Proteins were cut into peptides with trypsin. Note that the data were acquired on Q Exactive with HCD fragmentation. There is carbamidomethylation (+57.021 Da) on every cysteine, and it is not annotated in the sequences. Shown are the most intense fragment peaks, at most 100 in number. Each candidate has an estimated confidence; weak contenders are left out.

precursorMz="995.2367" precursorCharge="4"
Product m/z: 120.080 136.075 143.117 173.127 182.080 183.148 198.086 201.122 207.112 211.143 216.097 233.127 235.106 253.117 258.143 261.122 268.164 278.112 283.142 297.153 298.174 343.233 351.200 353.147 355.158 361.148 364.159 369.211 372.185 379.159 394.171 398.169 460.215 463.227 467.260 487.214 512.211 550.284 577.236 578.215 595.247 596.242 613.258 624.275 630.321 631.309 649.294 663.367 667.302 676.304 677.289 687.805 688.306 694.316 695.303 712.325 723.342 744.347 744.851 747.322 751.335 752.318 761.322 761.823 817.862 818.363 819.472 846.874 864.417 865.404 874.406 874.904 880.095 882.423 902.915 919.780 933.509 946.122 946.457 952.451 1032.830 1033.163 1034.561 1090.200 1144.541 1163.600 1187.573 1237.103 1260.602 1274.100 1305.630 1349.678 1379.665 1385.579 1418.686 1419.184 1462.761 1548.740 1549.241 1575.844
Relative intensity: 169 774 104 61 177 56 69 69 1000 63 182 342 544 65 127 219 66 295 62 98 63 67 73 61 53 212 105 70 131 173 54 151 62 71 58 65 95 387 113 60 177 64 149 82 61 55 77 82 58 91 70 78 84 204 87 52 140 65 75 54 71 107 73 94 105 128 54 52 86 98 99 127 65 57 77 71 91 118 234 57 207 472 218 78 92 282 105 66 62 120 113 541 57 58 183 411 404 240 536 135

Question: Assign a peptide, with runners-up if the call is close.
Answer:
- SFYNTVGIPYPEHVGMSEEQHLLWETNRLPLSAY, probability 99%

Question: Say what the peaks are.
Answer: 120.080 [Imm-F], 136.075 [Imm-Y], 173.127 [int TV-CO], 182.080 [y1], 183.148 [int IP-CO], 198.086 [int NT-H2O], 201.122 [int TV], 207.112 [a2], 211.143 [int IP], 216.097 [int NT], 233.127 [int PY-CO], 235.106 [b2], 253.117 [y2], 258.143 [int TVG], 261.122 [int PY], 268.164 [int GIP], 278.112 [int YN], 298.174 [int PLS], 361.148 [int YNT-H2O], 364.159 [int PEH], 369.211 [int PLSA], 372.185 [int NTVG], 379.159 [int YNT], 398.169 [b3], 463.227 [int PEHV], 467.260 [y8 2+], 487.214 [int PYPE], 512.211 [b4], 550.284 [y5], 595.247 [b5-H2O], 613.258 [b5], 624.275 [int PYPEH], 663.367 [y6], 694.316 [b6-H2O], 695.303 [b6-NH3], 712.325 [b6], 723.342 [int PYPEHV], 744.347 [b13-H2O 2+], 744.851 [b13-H2O 2+ M+1], 751.335 [b7-H2O], 752.318 [b7-NH3], 819.472 [y7], 864.417 [b8-H2O], 865.404 [b8-NH3], 882.423 [b8], 933.509 [y8], 946.122 [y24 3+], 946.457 [y24 3+ M+1], 1032.830 [y26 3+], 1033.163 [y26 3+ M+1], 1034.561 [y9], 1163.600 [y10], 1187.573 [y20 2+], 1237.103 [y21 2+], 1305.630 [y22 2+], 1349.678 [y11], 1418.686 [y24 2+], 1419.184 [y24 2+ M+1], 1462.761 [y12], 1548.740 [y26 2+], 1549.241 [y26 2+ M+1], 1575.844 [y13]

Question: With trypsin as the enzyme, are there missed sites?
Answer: After R28; 1 in total.

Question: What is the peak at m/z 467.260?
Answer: The ion observed at m/z 467.260 is y8 2+. It represents the last 8 residues (NRLPLSAY), charge 2+.

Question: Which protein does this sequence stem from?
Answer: Dolichyl-diphosphooligosaccharide--protein glycosyltransferase subunit 1 (OST1, P41543), residues 135 to 168.

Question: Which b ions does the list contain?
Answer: b2, b3, b4, b5, b6 and b8.